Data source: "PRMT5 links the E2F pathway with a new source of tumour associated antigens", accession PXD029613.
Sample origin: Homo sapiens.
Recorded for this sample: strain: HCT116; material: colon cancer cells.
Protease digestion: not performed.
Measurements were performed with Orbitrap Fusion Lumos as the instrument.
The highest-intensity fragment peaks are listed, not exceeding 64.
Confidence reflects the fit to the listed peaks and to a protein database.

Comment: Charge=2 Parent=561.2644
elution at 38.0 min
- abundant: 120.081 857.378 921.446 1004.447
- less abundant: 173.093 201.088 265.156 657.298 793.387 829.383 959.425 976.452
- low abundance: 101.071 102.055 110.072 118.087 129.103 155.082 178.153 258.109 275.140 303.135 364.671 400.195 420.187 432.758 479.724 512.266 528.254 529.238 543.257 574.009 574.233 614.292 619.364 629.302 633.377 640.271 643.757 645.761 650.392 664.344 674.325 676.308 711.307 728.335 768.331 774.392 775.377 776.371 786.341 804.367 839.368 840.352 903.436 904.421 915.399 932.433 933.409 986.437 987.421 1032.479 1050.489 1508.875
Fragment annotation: Imm-Q = 101.07 | Imm-E = 102.06 | y1 = 118.09 | Imm-F = 120.08 | a2 = 173.09 | b2 = 201.09 | internal-EQ = 258.11 | y2 = 265.16 | b6++ = 364.67 | internal-ERN = 400.20 | b7-H2O++ = 420.19 | internal-QERN = 528.25 | internal-ERNE = 529.24 | internal-EQER = 543.26 | b5 = 614.29 | y5 = 664.34 | b6-NH3 = 711.31 | b6 = 728.34 | y6-H2O = 775.38 | y6 = 793.39 | a7 = 829.38 | b7-H2O = 839.37 | b7-NH3 = 840.35 | b7 = 857.38 | y7-H2O = 903.44 | y7-NH3 = 904.42 | y7 = 921.45 | a8 = 976.45 | b8-H2O = 986.44 | b8-NH3 = 987.42 | b8 = 1004.45 | y8-H2O = 1032.48 | y8 = 1050.49
Peptide candidates:
* AEQERNEFV (confidence 99%)
Chemical formula: C47H72N14O18 | Monoisotopic mass: 1120.5149 Da | Precursor mass error: -0.6 ppm | Intensity explained: 80% | Bonds covered: 8 of 8 | From protein: Uncharacterized protein C14orf119 (C14orf119, Q9NWQ9) | Residues: 107-115 | Observed mass: 1120.514 Da